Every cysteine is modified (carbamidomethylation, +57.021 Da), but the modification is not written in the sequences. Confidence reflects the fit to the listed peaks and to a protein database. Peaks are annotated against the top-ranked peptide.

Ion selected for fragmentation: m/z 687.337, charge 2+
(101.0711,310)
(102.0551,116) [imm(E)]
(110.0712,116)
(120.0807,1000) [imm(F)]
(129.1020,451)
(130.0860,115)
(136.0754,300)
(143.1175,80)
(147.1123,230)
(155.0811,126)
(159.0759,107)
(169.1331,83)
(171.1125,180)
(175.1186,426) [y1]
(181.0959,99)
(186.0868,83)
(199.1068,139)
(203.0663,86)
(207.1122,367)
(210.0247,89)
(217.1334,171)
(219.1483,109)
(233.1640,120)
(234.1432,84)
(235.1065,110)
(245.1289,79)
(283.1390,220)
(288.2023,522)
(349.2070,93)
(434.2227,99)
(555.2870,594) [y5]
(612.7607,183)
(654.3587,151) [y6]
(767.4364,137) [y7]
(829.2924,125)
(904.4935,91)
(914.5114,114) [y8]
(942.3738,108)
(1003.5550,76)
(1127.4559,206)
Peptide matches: {"DGGTEFLVPPGER": 0.90}
Mods: none; Molecular formula: C60H92N16O21; Monoisotopic mass: 1372.6623 Da; Intensity explained: 32%; Cleavages seen: 5 of 12; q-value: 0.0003; Protein: peptidylprolyl isomerase (PANT1444_LOCUS11802, A0A7S0EQA8); Order not fixed by the main ion series: D1-E5, P9-E12

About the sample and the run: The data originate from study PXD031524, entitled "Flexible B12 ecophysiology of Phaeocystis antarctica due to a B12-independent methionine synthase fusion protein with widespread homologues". Derived from Phaeocystis antarctica. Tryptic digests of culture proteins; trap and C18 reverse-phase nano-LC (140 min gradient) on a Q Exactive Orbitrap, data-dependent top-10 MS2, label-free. Peptides were generated by digestion with trypsin. Instrument used: Q Exactive.